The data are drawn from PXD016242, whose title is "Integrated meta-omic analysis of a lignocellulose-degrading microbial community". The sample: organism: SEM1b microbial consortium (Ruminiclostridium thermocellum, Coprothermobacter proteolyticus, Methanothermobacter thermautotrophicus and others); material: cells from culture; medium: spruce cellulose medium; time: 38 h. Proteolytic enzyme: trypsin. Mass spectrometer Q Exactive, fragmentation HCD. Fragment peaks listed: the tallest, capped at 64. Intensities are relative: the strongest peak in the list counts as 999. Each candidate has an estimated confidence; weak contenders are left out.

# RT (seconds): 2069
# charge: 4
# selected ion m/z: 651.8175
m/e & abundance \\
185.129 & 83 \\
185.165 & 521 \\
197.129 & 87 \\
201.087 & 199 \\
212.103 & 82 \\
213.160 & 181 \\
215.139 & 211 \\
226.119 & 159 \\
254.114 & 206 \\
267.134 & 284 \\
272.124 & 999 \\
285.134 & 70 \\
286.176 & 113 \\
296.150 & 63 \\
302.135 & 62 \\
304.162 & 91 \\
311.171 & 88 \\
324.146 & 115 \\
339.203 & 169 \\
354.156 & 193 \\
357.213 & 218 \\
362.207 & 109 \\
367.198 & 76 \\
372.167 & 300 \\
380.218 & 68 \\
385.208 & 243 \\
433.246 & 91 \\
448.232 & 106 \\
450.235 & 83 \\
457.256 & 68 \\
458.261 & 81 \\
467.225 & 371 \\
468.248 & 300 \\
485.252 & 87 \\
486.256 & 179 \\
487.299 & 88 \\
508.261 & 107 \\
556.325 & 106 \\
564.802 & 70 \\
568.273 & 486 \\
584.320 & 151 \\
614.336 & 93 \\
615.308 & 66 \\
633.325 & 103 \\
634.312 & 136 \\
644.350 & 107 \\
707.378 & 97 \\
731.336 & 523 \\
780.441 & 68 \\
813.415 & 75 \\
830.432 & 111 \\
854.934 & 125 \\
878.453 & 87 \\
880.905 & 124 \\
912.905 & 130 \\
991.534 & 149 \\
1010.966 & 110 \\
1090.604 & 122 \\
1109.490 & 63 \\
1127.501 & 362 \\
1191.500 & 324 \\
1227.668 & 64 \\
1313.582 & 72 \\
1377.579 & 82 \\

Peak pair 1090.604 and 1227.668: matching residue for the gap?
The match is histidine (H): gap 137.064, residue mass 137.059.

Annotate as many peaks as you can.
a2 (185.165); b2 (213.160); y2 (304.162); int(VPN) (311.171); int(SFH-18) (354.156); int(SFH) (372.167); int(PNVH) (448.232); y3 (467.225); int(LSFH) (485.252); a5 (556.325); y4 (568.273); b5 (584.320); b11^2+ (614.336); int(PNVHW) (634.312); int(PVPNVH) (644.350); b12^2+ (707.378); y5 (731.336); b7 (780.441); b14^2+ (813.415); b15-18^2+ (854.934); y14-64^2+ (880.905); y14^2+ (912.905); b9 (991.534); y16^2+ (1010.966); b10 (1090.604); y9-64 (1127.501); y9 (1191.500); b11 (1227.668); y10-64 (1313.582); y10 (1377.579)

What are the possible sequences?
{"VLSFHPVPNVHWPDTM(ox)YTYER": "almost certain, 99%"}

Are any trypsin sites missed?
Zero missed sites.

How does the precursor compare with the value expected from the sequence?
With a calculated m/z of 651.8140, the error comes to +5.4 ppm.

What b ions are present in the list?
b2, b5, b7, b9, b10, b11, b12 and b14.